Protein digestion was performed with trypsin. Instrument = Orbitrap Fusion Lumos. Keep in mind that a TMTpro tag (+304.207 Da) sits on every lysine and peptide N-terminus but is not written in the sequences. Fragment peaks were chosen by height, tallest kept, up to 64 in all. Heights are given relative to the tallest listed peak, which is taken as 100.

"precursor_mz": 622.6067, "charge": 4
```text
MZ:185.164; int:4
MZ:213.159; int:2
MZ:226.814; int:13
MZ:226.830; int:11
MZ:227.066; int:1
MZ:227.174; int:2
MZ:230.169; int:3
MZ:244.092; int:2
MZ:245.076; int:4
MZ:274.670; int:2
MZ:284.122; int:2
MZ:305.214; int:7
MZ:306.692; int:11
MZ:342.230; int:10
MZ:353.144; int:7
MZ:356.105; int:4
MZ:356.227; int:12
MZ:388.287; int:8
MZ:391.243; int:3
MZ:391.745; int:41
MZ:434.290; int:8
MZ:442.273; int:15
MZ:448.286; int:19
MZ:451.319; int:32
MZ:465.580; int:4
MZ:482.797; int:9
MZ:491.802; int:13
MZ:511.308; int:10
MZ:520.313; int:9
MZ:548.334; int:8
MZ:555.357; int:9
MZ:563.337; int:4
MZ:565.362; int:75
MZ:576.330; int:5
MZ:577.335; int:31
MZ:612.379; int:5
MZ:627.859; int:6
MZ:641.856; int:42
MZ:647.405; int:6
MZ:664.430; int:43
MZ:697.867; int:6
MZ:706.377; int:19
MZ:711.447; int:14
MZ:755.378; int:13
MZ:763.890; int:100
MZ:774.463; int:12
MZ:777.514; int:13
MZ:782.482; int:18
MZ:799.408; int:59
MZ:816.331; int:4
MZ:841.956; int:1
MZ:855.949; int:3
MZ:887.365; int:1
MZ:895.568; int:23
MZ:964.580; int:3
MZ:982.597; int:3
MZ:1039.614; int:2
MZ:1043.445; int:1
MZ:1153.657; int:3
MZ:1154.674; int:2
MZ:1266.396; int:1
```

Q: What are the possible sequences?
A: HIGVAISGNEEDALLVNK (99%)

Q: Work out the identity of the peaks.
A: 185.16 LV-CO internal, 213.16 LV internal, 227.07 ED-H2O internal, 227.17 LL internal, 244.09 NE internal, 245.08 ED internal, 274.67 y2-NH3++, 305.21 whole tag, 306.69 b3++, 356.23 b4++, 391.75 b5++, 434.29 y1-NH3, 442.27 b1, 448.29 b6++, 451.32 y1, 482.80 b7-H2O++, 491.80 b7++, 511.31 b8-H2O++, 520.31 b8++, 548.33 y2-NH3, 555.36 b2, 565.36 y2, 577.34 b9++, 612.38 b3, 641.86 b10++, 647.41 y3-NH3, 664.43 y3, 697.87 b11-NH3++, 706.38 b11++, 711.45 b4, 755.38 b12-NH3++, 763.89 b12++, 777.51 y4, 782.48 b5, 799.41 b13++, 855.95 b14++, 895.57 b6, 964.58 b7-H2O, 982.60 b7, 1039.61 b8, 1153.66 b9

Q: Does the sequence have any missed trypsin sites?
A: None.

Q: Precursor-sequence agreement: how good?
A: Using the theoretical m/z of 622.6070, one obtains an error of -0.5 ppm.

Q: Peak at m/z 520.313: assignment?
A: The ion at m/z 520.313 is b8++, corresponding to the first 8 residues (HIGVAISG), charge 2+.